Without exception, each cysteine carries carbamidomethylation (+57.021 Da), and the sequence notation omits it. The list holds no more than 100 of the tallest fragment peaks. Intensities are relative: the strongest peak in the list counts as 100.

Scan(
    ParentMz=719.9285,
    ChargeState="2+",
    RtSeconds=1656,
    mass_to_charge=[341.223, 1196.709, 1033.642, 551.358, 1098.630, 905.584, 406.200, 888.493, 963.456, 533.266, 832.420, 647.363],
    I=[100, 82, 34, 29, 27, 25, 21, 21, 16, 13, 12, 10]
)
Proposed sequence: NKYQIQIPLPPK
Assignment confidence: 99%
Other possibilities: n/a
Modifications: none | Molecular formula: C68H111N17O17 | Matched intensity: 84% | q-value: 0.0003 | From protein: 26S proteasome regulatory subunit 7 homolog A (RPT1A, Q9SSB5) | Location: 138-149 | Species: Arabidopsis thaliana | Neutral mass: 1437.842 Da | Stretches of unproven order: N1-K2, Q6-I7, P8-L9, P10-K12
Ions assigned:
* 341.223 = y3
* 551.358 = y5
* 647.363 = b5
* 888.493 = b7
* 905.584 = y8
* 1033.642 = y9
* 1098.630 = b9
* 1196.709 = y10

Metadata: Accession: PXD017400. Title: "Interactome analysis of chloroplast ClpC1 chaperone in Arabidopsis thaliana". Organism of origin: Arabidopsis thaliana. Conditions of this sample: material: rosette leaf, StrepTactin affinity eluate. The protein sample was treated with trypsin for digestion. Instrument of acquisition: Q Exactive.